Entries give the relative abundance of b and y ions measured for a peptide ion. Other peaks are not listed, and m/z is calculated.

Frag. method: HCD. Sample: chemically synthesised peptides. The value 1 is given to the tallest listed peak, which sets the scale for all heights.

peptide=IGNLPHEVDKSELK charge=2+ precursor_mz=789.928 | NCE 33
147.113[0.22] [y1]
171.113[0.11] [b2]
260.197[0.18] [y2]
285.156[1.00] [b3]
389.239[0.04] [y3]
398.240[0.12] [b4]
476.271[0.09] [y4]
542.785[0.27] [y9(2+)]
591.312[0.50] [y10(2+)]
604.366[0.24] [y5]
647.854[0.05] [y11(2+)]
660.333[0.07] [b12(2+)]
716.875[0.05] [b13(2+)]
719.393[0.10] [y6]
733.386[0.12] [y13(2+)]
761.394[0.08] [b7]
818.462[0.14] [y7]
860.462[0.05] [b8]
947.504[0.19] [y8]
975.489[0.10] [b9]
1084.563[0.15] [y9]
1103.584[0.04] [b10]
1181.616[0.77] [y10]
1319.659[0.09] [b12]

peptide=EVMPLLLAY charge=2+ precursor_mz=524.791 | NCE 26
182.081[1.00] [y1]
229.118[0.12] [b2]
253.118[0.70] [y2]
360.159[0.03] [b3]
366.202[0.08] [y3]
479.286[0.02] [y4]
570.296[0.09] [b5]
683.380[0.53] [b6]
689.423[0.14] [y6]
796.464[0.35] [b7]
820.464[0.05] [y7]
867.501[0.19] [b8]

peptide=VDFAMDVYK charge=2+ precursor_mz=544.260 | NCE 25
147.113[0.04] [y1]
215.103[0.58] [b2]
310.176[0.08] [y2]
362.171[0.12] [b3]
409.245[0.05] [y3]
433.208[0.05] [b4]
437.212[0.23] [y7(2+)]
524.271[0.10] [y4]
564.249[0.03] [b5]
655.312[0.42] [y5]
679.276[0.03] [b6]
726.349[0.48] [y6]
873.417[1.00] [y7]
988.444[0.55] [y8]

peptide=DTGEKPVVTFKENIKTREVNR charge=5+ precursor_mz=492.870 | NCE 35
175.119[0.43] [y1]
217.082[0.34] [b2]
259.140[0.02] [y4(2+)]
266.124[0.03] [b5(2+)]
274.103[0.01] [b3]
289.162[0.02] [y2]
337.191[0.02] [y5(2+)]
339.205[0.02] [y8(3+)]
364.185[0.02] [b7(2+)]
377.219[0.03] [y9(3+)]
387.714[0.11] [y6(2+)]
388.230[0.06] [y3]
403.146[0.05] [b4]
413.719[0.02] [b8(2+)]
420.234[0.04] [y10(3+)]
451.762[0.19] [y7(2+)]
462.932[0.42] [y11(3+)]
508.304[0.12] [y8(2+)]
511.955[0.48] [y12(3+)]
517.273[0.05] [y4]
545.637[0.89] [y13(3+)]
565.325[0.47] [y9(2+)]
578.660[0.41] [y14(3+)]
611.683[0.12] [y15(3+)]
628.294[0.06] [b6]
629.847[1.00] [y10(2+)]
644.034[0.72] [y16(3+)]
686.732[0.09] [y17(3+)]
693.894[0.75] [y11(2+)]
727.362[0.15] [b7]
767.428[0.34] [y12(2+)]
817.952[0.39] [y13(2+)]
867.487[0.25] [y14(2+)]
917.021[0.07] [y15(2+)]
965.547[0.04] [y16(2+)]

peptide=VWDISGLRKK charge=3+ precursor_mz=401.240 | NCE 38
147.113[0.10] [y1]
275.208[0.07] [y2]
286.155[0.03] [b2]
301.211[0.02] [y5(2+)]
344.727[0.09] [y6(2+)]
401.269[0.02] [y7(2+)]
431.309[0.04] [y3]
544.393[0.04] [y4]
601.414[0.23] [y5]
688.446[1.00] [y6]
801.531[0.25] [y7]
916.557[0.23] [y8]

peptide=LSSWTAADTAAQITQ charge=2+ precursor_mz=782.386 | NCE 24
147.076[0.86] [y1]
201.123[0.03] [b2]
248.124[1.00] [y2]
361.208[0.15] [y3]
474.235[0.04] [b4]
489.267[0.17] [y4]
560.304[0.12] [y5]
575.282[0.05] [b5]
631.341[0.07] [y6]
717.357[0.10] [b7]
732.389[0.09] [y7]
832.384[0.09] [b8]
847.416[0.08] [y8]
933.431[0.07] [b9]
989.490[0.08] [y10]
1004.468[0.09] [b10]
1075.505[0.09] [b11]
1090.537[0.04] [y11]
1203.564[0.25] [b12]
1316.648[0.21] [b13]
1417.696[0.14] [b14]

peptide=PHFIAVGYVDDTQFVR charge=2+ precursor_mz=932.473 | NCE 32
175.119[0.07] [y1]
235.119[1.00] [b2]
274.187[0.01] [y2]
382.187[0.27] [b3]
421.256[0.02] [y3]
495.271[0.09] [b4]
549.314[0.01] [y4]
566.309[0.16] [b5]
650.362[0.17] [y5]
665.377[0.08] [b6]
722.398[0.02] [b7]
765.389[0.10] [y6]
880.416[0.05] [y7]
883.947[0.02] [y15(2+)]
885.462[0.02] [b8]
979.484[0.05] [y8]
1142.548[0.06] [y9]
1199.569[0.30] [y10]
1298.638[0.13] [y11]
1369.675[0.20] [y12]
1482.759[0.11] [y13]
1629.827[0.09] [y14]

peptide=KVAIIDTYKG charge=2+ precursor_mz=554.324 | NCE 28
204.134[0.28] [y2]
228.171[0.17] [b2]
299.208[0.06] [b3]
367.198[0.09] [y3]
412.292[0.11] [b4]
468.245[0.17] [y4]
525.376[0.09] [b5]
583.272[0.17] [y5]
640.403[0.15] [b6]
696.356[0.26] [y6]
741.451[0.11] [b7]
809.440[0.17] [y7]
880.477[1.00] [y8]
904.514[0.31] [b8]
979.546[0.43] [y9]

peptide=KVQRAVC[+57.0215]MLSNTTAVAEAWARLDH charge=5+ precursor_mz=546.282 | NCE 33
156.077[1.00] [y1]
228.171[0.01] [b2]
271.104[0.08] [y2]
341.722[0.01] [b6(2+)]
384.188[0.03] [y3]
389.868[0.02] [y10(3+)]
391.879[0.01] [b10(3+)]
399.206[0.06] [y6(2+)]
421.737[0.11] [b7(2+)]
434.725[0.17] [y7(2+)]
463.576[0.03] [b12(3+)]
487.257[0.19] [b8(2+)]
497.259[0.01] [b13(3+)]
499.246[0.15] [y8(2+)]
534.765[0.47] [y9(2+)]
540.289[0.07] [y4]
543.799[0.18] [b9(2+)]
584.299[0.22] [y10(2+)]
587.315[0.15] [b10(2+)]
611.326[0.15] [y5]
619.817[0.20] [y11(2+)]
644.337[0.16] [b11(2+)]
670.341[0.05] [y12(2+)]
682.436[0.03] [b6]
694.860[0.03] [b12(2+)]
706.359[0.01] [b19(3+)]
745.384[0.01] [b13(2+)]
797.405[0.13] [y6]
868.442[0.12] [y7]
973.507[0.02] [b8]
997.485[0.06] [y8]
1068.522[0.07] [y9]
1086.591[0.02] [b9]

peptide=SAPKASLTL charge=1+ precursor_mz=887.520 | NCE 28
256.129[0.03] [b3]
384.224[0.17] [b4]
455.261[0.42] [b5]
542.293[0.23] [b6]
632.398[0.03] [y6]
655.377[0.34] [b7]
729.451[1.00] [y7]
756.425[0.26] [b8]
800.488[0.02] [y8]

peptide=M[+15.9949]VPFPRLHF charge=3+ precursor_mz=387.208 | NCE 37
166.086[0.18] [y1]
247.111[0.02] [b2]
303.145[0.16] [y2]
335.195[0.08] [y5(2+)]
408.729[0.04] [y6(2+)]
416.229[0.04] [y3]
429.239[0.01] [b7(2+)]
457.256[0.02] [y7(2+)]
572.330[0.04] [y4]
669.383[1.00] [y5]
816.452[0.27] [y6]
857.470[0.11] [b7]
913.504[0.02] [y7]